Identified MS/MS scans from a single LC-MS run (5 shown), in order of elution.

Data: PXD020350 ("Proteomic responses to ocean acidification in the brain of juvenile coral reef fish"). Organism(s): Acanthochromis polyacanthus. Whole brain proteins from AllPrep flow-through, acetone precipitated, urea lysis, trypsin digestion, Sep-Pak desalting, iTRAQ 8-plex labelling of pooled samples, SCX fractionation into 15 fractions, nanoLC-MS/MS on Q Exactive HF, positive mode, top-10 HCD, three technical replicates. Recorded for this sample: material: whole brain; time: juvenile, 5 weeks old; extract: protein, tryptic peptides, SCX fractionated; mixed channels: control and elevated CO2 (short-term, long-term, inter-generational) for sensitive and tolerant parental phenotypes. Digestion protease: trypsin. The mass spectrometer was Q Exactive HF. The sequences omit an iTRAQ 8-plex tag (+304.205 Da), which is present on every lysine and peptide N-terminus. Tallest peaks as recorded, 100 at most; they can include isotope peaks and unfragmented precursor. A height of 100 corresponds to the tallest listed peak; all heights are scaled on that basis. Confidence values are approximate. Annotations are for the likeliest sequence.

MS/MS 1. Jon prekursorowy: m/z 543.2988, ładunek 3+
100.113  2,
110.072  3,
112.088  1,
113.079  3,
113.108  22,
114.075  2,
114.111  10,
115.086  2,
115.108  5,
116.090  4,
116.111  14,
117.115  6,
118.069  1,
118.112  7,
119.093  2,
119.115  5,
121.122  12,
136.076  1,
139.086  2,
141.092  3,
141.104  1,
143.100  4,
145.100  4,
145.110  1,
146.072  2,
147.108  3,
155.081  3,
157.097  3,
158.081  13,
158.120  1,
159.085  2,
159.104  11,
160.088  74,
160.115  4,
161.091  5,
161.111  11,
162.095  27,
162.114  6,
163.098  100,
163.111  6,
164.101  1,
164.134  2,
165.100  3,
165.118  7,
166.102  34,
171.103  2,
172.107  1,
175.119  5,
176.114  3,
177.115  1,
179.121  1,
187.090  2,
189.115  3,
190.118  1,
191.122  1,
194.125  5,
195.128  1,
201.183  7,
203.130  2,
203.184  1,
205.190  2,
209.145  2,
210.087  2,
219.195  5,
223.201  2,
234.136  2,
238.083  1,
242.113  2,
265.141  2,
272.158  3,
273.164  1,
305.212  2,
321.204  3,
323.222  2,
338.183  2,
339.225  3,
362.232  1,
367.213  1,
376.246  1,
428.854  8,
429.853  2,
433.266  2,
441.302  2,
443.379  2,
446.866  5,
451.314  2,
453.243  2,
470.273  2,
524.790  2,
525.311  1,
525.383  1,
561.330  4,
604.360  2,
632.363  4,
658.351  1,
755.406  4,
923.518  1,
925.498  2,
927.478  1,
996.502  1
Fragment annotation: 175.119 is y1 +R, 470.273 is y4 +PPT, 658.351 is y6 +ST, 755.406 is y7 +P, 996.502 is y10 +PGS, 362.232 is b1 +G, 433.266 is b2 +A, 561.330 is b4 +AG, 632.363 is b5 +A, 453.243 is y4-NH3, 112.088 is imm. R-NH3, 305.212 is cleaved tag, 113.108 is tag reporter, 114.111 is tag reporter, 115.108 is tag reporter, 116.111 is tag reporter, 117.115 is tag reporter, 118.112 is tag reporter, 119.115 is tag reporter, 121.122 is tag reporter
Possible sequences: {"GAAGAPGSPSTPPTR": "90%"}
Modifications: only the fixed ones; Protein match: Protein phosphatase, Mg2+/Mn2+ dependent, 1H (A0A3Q1GM57); Position in protein: 214-228; Taxon: Acanthochromis polyacanthus

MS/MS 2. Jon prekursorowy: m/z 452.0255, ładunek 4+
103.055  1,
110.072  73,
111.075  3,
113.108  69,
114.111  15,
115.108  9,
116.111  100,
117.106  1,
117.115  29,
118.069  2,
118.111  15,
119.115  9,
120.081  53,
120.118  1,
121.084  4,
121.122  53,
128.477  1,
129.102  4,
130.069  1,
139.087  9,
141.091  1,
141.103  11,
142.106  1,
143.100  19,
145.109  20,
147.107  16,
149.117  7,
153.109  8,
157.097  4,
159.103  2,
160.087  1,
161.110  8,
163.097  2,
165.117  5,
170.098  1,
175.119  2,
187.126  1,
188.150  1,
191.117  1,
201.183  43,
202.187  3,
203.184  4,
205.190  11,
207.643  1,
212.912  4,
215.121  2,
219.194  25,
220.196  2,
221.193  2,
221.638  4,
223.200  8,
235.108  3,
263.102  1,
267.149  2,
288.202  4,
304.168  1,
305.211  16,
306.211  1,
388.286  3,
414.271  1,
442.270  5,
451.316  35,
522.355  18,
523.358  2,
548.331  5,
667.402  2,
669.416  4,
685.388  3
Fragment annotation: 522.355 is y2 +AK, 669.416 is y3 +F, 442.270 is b1 +H, 221.638 is b1++, 414.271 is a1, 110.072 is imm. H, 305.211 is cleaved tag, 113.108 is tag reporter, 114.111 is tag reporter, 115.108 is tag reporter, 116.111 is tag reporter, 117.106 is tag reporter, 117.115 is tag reporter, 118.111 is tag reporter, 119.115 is tag reporter, 120.118 is tag reporter, 121.122 is tag reporter, 111.075 is imm. H isotope, 306.211 is cleaved tag isotope, 523.358 is y2 isotope
Possible sequences: {"HKDFFAK": "85%"}
Modifications: only the fixed ones; Protein match: Parvalbumin (A0A3Q1EDK8); Position in protein: 27-33; Taxon: Acanthochromis polyacanthus

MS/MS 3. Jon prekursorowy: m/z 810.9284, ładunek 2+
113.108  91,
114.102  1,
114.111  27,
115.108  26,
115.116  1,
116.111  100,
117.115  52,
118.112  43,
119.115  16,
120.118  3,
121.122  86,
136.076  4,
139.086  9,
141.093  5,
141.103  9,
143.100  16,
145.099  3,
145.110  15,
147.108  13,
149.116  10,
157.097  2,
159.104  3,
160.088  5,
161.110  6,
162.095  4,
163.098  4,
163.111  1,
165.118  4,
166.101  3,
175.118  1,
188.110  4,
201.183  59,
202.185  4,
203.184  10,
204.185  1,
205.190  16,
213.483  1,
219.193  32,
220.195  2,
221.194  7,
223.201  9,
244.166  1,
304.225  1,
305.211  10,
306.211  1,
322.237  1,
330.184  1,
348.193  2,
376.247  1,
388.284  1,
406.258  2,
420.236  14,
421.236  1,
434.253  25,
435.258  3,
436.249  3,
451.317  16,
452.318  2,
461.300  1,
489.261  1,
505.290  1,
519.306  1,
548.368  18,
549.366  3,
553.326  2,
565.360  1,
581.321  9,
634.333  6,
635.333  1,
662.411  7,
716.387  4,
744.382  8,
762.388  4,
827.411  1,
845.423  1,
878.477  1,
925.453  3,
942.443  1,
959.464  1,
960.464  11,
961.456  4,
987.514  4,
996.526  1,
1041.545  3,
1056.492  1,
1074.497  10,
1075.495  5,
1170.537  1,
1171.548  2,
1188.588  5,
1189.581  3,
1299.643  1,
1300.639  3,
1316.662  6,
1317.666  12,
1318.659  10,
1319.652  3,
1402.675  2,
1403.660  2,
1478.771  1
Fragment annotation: 451.317 is y1 +K, 565.360 is y2 +N, 987.514 is y6, 420.236 is b1 +D, 519.306 is b2 +V, 634.333 is b3 +D, 762.388 is b5 +GA, 925.453 is b6 +Y, 1056.492 is b7 +M, 1170.537 is b8 +N, 744.382 is b5-H2O, 136.076 is imm. Y, 305.211 is cleaved tag, 113.108 is tag reporter, 114.102 is tag reporter, 114.111 is tag reporter, 115.108 is tag reporter, 115.116 is tag reporter, 116.111 is tag reporter, 117.115 is tag reporter, 118.112 is tag reporter, 119.115 is tag reporter, 120.118 is tag reporter, 121.122 is tag reporter, 306.211 is cleaved tag isotope, 421.236 is b1 isotope, 452.318 is y1 isotope, 635.333 is b3 isotope
Possible sequences: {"DVDGAYMNK": "90%"}
Modifications: only the fixed ones; Protein match: Keratin 5 (A0A3Q1HRK5); Position in protein: 260-268; Taxon: Acanthochromis polyacanthus

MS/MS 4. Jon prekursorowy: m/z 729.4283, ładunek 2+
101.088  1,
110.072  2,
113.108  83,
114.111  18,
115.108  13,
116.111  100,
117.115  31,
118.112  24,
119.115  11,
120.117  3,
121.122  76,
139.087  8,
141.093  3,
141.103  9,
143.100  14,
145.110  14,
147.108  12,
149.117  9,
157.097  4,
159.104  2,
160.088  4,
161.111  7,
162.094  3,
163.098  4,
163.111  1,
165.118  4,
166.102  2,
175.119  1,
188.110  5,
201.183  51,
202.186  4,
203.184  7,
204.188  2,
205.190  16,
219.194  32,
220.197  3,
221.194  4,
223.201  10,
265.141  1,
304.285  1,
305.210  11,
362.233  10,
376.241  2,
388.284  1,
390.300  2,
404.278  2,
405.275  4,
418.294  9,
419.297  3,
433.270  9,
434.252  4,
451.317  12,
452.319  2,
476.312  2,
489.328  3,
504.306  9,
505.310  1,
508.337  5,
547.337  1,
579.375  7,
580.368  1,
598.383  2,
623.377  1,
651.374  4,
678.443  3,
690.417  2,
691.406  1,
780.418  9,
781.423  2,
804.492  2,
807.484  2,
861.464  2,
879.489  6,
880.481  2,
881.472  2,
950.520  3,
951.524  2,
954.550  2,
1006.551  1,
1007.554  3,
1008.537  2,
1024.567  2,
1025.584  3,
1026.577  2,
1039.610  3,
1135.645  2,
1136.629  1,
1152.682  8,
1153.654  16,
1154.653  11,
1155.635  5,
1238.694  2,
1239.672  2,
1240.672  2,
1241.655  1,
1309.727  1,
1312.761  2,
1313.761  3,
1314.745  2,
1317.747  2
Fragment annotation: 451.317 is y1 +K, 508.337 is y2 +G, 579.375 is y3 +A, 678.443 is y4 +V, 807.484 is y5 +E, 954.550 is y6 +F, 1025.584 is y7 +A, 362.233 is b1 +G, 433.270 is b2 +A, 504.306 is b3 +A, 651.374 is b4 +F, 780.418 is b5 +E, 879.489 is b6 +V, 950.520 is b7 +A, 405.275 is a2, 476.312 is a3, 623.377 is a4, 305.210 is cleaved tag, 113.108 is tag reporter, 114.111 is tag reporter, 115.108 is tag reporter, 116.111 is tag reporter, 117.115 is tag reporter, 118.112 is tag reporter, 119.115 is tag reporter, 120.117 is tag reporter, 121.122 is tag reporter, 452.319 is y1 isotope, 505.310 is b3 isotope, 781.423 is b5 isotope, 951.524 is b7 isotope
Possible sequences: {"GAAFEVAGK": "99%"}
Modifications: only the fixed ones

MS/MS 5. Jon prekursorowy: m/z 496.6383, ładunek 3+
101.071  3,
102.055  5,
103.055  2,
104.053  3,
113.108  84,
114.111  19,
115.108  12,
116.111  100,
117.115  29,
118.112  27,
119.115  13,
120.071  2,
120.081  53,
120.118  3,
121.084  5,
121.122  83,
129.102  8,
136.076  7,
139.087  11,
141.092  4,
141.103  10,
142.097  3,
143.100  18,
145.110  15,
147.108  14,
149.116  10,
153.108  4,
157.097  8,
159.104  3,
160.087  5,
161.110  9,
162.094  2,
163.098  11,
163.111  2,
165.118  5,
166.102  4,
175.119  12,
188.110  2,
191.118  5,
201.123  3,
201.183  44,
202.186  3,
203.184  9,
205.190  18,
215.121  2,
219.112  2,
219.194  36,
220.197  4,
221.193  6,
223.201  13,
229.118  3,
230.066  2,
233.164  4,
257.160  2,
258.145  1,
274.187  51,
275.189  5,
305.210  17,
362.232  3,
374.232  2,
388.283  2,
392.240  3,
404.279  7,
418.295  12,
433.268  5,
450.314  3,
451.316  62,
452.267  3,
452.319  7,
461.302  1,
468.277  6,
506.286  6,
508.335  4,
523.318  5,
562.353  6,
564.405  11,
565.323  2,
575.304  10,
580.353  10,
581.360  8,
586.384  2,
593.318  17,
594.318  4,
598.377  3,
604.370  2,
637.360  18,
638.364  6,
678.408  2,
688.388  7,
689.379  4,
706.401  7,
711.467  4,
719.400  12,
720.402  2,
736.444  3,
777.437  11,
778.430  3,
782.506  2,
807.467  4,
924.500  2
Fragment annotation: 451.316 is y1 +K, 564.405 is y2 +I, 711.467 is y3 +F, 782.506 is y4 +A, 392.240 is b1 +S, 506.286 is b2 +N, 593.318 is b3 +S, 706.401 is b4 +L, 777.437 is b5 +A, 924.500 is b6 +F, 274.187 is y2-NH3++, 575.304 is b3-H2O, 688.388 is b4-H2O, 689.379 is b4-NH3, 565.323 is a3, 678.408 is a4, 305.210 is cleaved tag, 113.108 is tag reporter, 114.111 is tag reporter, 115.108 is tag reporter, 116.111 is tag reporter, 117.115 is tag reporter, 118.112 is tag reporter, 119.115 is tag reporter, 120.118 is tag reporter, 121.122 is tag reporter, 452.319 is y1 isotope, 594.318 is b3 isotope
Possible sequences: {"SNSLAFIK": "99%"}
Modifications: only the fixed ones; Protein match: Cytoplasmic dynein 1 heavy chain 1 (A0A3Q1GM75); Position in protein: 111-118; Taxon: Acanthochromis polyacanthus